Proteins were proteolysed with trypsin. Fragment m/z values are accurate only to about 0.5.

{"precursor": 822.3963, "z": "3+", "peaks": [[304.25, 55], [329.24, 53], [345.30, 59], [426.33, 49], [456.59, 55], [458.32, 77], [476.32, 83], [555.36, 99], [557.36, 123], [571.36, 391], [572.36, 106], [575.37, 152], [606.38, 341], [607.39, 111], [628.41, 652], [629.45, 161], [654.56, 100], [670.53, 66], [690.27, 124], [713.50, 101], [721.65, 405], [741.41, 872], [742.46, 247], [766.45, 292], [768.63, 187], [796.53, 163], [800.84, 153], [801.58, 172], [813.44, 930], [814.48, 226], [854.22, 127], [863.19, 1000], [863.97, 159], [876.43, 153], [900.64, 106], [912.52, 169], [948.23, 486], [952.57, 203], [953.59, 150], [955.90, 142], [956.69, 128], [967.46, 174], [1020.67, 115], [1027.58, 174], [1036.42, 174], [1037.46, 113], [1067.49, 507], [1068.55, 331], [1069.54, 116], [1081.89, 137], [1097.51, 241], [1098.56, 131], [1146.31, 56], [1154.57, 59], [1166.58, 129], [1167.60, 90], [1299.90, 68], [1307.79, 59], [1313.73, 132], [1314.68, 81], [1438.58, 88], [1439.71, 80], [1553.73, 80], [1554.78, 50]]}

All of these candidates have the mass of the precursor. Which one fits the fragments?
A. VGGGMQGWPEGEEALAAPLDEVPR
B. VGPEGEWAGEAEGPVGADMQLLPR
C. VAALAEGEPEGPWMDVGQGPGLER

C

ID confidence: 0.99
Assignments: 304.25 [y2] | 426.33 [b5] | 555.36 [b6] | 571.36 [y5] | 572.36 [y5 M+1] | 628.41 [y6] | 629.45 [y6 M+1] | 654.56 [b13 2+] | 721.65 [y13 2+] | 741.41 [b8] | 742.46 [b8 M+1] | 813.44 [y8] | 863.19 [y16 2+] | 912.52 [y9] | 948.23 [b19 2+] | 955.90 [y18 2+] | 967.46 [b10] | 1020.67 [y19 2+] | 1027.58 [y10] | 1081.89 [b22 2+] | 1146.31 [b23 2+] | 1307.79 [b13] | 1438.58 [b14] | 1439.71 [b14 M+1] | 1553.73 [b15] | 1554.78 [b15 M+1]